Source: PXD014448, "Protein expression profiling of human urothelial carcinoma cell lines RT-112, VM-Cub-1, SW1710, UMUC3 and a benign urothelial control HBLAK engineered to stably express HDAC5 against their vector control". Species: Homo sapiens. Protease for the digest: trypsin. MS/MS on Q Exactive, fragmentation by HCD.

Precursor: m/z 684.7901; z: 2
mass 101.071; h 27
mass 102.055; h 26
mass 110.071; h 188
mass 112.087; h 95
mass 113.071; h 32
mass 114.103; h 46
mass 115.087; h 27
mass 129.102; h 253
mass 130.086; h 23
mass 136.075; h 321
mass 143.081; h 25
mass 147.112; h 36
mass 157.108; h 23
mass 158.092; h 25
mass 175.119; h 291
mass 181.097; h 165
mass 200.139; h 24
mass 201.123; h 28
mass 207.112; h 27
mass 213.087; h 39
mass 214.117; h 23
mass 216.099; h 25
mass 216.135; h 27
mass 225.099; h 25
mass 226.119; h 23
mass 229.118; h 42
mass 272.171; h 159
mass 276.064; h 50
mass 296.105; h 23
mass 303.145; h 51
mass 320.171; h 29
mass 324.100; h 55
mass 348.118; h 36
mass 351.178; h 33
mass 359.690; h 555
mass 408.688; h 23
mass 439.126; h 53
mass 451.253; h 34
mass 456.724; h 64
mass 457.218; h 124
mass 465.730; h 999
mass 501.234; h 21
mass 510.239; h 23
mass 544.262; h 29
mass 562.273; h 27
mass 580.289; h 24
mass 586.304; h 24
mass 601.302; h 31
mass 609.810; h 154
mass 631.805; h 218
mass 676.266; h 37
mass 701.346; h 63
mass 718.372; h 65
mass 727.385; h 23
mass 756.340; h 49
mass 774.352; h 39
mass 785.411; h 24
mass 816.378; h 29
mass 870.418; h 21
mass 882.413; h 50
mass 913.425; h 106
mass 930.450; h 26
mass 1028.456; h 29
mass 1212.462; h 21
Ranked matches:
1. YC[+57.0215]DPDSYHRR (0.90)
Share of listed intensity explained: 64%
Bond coverage: 4 of 9
Protein match: Splicing factor U2AF 65 kDa subunit (U2AF2, P26368)
Residues: 463-472
Species: Homo sapiens
Precursor neutral mass: 1367.566 Da
What each peak is: 110.071 immonium H; 112.087 immonium R-NH3; 136.075 immonium Y; 157.108 y1-H2O; 158.092 y1-NH3; 175.119 y1; 213.087 int DP; 276.064 int C[+57.0215]D; 296.105 a2; 324.100 b2; 351.178 y5-NH3²⁺; 359.690 y5²⁺; 408.688 y6-NH3²⁺; 439.126 b3; 451.253 y3-NH3; 456.724 y7-H2O²⁺; 457.218 y7-NH3²⁺; 465.730 y7²⁺; 544.262 int SYHR; 701.346 y5-NH3; 718.372 y5; 756.340 int PDSYHR; 816.378 y6-NH3; 913.425 y7-NH3; 930.450 y7; 1028.456 y8-NH3